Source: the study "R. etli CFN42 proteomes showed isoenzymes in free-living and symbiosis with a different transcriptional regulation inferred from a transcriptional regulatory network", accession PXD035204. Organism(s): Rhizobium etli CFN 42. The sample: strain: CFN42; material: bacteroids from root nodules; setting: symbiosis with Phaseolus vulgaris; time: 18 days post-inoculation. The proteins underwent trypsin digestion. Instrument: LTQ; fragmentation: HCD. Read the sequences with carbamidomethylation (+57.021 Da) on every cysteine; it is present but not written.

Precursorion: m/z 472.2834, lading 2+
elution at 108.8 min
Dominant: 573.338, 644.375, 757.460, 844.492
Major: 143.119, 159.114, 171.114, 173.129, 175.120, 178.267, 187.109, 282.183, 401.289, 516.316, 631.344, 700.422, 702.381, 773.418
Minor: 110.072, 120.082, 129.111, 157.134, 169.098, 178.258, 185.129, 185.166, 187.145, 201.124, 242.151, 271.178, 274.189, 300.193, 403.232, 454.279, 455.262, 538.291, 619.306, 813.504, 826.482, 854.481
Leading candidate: VSLAGDLLR
Conf.: firm
Modified residues: none; Formula: C41H74N12O13; Backbone bonds with an ion: 7 of 8; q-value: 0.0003; Protein's organism: Rhizobium etli; Observed mass: 942.552 Da
What each peak is:
y6: 644.375
y5: 573.338
y7: 757.460
y8: 844.492
y1: 175.120
b2: 187.109
b3-H2O: 282.183
y3: 401.289
a2: 159.114
y4: 516.316
internal-SL-CO: 173.129
internal-SL: 201.124
internal-LA-CO: 157.134
internal-LAG: 242.151
internal-LA: 185.129
y8-H2O: 826.482
b3: 300.193
b2-H2O: 169.098
y2-NH3: 271.178